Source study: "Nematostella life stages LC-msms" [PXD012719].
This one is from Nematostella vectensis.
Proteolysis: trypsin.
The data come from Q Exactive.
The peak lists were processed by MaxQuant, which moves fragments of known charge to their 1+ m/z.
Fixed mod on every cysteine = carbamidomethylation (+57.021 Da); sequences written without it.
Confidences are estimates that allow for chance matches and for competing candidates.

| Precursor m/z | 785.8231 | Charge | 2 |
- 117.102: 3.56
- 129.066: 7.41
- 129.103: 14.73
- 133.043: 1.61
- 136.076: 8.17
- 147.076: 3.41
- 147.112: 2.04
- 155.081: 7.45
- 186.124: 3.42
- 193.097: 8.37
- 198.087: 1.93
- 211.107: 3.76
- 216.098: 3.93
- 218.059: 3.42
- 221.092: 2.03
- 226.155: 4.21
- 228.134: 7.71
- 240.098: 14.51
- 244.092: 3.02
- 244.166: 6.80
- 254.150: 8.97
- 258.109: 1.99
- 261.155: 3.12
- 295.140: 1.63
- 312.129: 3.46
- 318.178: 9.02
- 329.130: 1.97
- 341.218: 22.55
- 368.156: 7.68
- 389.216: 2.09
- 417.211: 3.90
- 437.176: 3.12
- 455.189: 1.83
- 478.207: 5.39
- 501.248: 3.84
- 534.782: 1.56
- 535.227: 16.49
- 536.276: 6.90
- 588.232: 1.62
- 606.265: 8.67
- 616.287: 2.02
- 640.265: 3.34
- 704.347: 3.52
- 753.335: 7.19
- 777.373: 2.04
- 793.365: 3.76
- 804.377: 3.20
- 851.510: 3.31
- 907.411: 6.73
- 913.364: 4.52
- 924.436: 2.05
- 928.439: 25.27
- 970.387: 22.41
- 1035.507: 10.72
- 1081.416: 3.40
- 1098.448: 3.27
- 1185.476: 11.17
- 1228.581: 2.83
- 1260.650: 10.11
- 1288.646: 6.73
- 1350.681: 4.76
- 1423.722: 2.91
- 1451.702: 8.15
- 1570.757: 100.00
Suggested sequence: EQQSQGCFAGCGGGK
Confidence in the match: 0.99
Modifications: only the fixed ones | Theoretical neutral mass: 1569.6300 Da | Mass error: +1.0 ppm | Share of listed intensity explained: 30% | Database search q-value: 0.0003
Assignments: y_10 at 970.387 | y_6 at 535.227 | y_1-H2O at 129.103 | b_2-H2O at 240.098 | y_12 at 1185.476 | y_4 at 318.178 | y_7 at 606.265 | b_3-H2O at 368.156 | y_8 at 753.335 | y_5 at 478.207 | y_9 at 913.364 | y_2-H2O at 186.124 | y_11-NH3 at 1081.416 | b_6-H2O at 640.265 | y_11 at 1098.448 | y_3 at 261.155 | y_1 at 147.112 | b_2 at 258.109 | b_4-H2O at 455.189 | imm(C(cam)) at 133.043